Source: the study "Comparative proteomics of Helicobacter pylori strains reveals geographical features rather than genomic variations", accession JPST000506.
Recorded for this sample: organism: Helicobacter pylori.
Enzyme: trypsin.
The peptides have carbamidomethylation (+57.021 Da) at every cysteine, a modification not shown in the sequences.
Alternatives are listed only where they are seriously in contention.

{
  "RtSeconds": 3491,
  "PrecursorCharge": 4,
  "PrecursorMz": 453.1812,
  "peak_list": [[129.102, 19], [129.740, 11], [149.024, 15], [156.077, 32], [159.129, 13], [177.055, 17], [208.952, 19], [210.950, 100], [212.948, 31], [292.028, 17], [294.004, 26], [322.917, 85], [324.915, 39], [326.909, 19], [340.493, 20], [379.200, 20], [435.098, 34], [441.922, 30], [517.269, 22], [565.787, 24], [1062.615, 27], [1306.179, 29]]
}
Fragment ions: nothing assigned
Best hit: no confident match